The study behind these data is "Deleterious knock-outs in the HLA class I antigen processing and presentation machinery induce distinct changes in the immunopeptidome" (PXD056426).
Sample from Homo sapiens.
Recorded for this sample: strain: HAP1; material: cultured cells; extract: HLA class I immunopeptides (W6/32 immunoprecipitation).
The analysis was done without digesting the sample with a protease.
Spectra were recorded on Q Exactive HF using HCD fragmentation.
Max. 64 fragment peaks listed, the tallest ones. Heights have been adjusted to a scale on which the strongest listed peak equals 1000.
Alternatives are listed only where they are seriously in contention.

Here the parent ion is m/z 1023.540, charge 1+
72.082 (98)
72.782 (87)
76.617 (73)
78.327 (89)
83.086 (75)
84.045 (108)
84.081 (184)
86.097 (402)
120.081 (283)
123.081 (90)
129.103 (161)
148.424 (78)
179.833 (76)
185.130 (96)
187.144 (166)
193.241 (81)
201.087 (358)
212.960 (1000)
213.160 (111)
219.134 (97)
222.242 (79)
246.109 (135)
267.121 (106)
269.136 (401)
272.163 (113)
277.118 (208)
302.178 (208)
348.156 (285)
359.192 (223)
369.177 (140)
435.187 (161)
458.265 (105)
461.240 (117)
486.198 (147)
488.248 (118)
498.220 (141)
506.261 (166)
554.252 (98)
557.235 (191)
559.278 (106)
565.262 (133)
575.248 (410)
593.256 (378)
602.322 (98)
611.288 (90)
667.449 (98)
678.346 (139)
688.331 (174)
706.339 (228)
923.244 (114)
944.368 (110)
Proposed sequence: AEFSSALVSI - firm, 99%
Matched intensity: 42%
Bond coverage: 6 of 9
Protein: Vacuolar protein sorting-associated protein 52 homolog (VPS52, Q8N1B4)
Taxon: Homo sapiens
Observed mass: 1022.533 Da
Identified fragments: b6-H2O+ 575.248, imm L/I 86.097, b6+ 593.256, b2+ 201.087, b3+ 348.156, imm F 120.081, b7+ 706.339, int(SSAL) 359.192, b7-H2O+ 688.331, b4+ 435.187, a7+ 678.346, int(SSA) 246.109, a6+ 565.262, int(SAL) 272.163, imm E-H2O 84.045, imm V 72.082, y2+ 219.134